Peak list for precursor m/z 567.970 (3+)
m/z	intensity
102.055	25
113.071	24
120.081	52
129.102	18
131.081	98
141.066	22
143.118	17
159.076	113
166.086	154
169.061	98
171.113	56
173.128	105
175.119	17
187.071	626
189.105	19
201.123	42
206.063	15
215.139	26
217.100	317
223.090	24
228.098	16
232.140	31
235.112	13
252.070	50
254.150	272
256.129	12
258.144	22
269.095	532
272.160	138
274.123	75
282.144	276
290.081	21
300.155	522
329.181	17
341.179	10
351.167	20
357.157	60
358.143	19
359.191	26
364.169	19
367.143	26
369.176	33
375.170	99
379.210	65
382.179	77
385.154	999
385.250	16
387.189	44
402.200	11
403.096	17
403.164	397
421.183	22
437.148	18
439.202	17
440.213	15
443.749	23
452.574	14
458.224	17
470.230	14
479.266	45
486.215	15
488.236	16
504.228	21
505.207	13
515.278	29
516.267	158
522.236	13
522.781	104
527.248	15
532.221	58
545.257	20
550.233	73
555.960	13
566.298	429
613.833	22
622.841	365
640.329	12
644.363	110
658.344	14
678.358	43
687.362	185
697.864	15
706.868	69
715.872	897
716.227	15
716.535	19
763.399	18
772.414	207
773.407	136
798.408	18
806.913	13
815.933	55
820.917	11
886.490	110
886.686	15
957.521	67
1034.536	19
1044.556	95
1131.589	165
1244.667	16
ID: ASLGEISSALEKHFGR (99%)
Modified residues: none
Theoretical neutral mass: 1700.8846 Da
Matched intensity: 63%
Backbone bonds with an ion: 15 of 15
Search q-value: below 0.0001
From protein: methylmalonyl-CoA mutase (Amuc_1983, B2UNS8)
Location: 529-544
Peak assignments:
102.055 → Imm-E
120.081 → Imm-F
131.081 → a2
141.066 → b2-H2O
143.118 → LG-CO internal
159.076 → b2
169.061 → GE-H2O internal
171.113 → LG internal
173.128 → SL-CO internal
175.119 → y1
187.071 → GE internal
201.123 → SL internal
232.140 → y2
254.150 → b3-H2O
258.144 → EK internal
272.160 → b3
282.144 → LGE-H2O internal
300.155 → LGE internal
329.181 → b4
359.191 → ISSA internal
379.210 → y3
387.189 → SLGE internal
440.213 → b5-H2O
443.749 → y7^2
458.224 → b5
479.266 → y8^2
515.278 → y14^3
516.267 → y4
522.781 → y9^2
566.298 → y10^2
613.833 → y11-H2O^2
622.841 → y11^2
640.329 → b7-H2O
644.363 → y5
658.344 → b7
678.358 → y12-H2O^2
687.362 → y12^2
706.868 → y13-H2O^2
715.872 → y13^2
772.414 → y14^2
773.407 → y6
815.933 → y15^2
886.490 → y7
957.521 → y8
1044.556 → y9
1131.589 → y10
1244.667 → y11

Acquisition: In terms of species, the sample is from Akkermansia muciniphila ATCC BAA-835. Experimental condition: strain: MucT (ATCC BAA-835); material: cells; medium: basal medium; treatment: vehicle control; time: 12 h. Cleaved with trypsin. Fragmentation was carried out by HCD, with Orbitrap Exploris 480 as the instrument.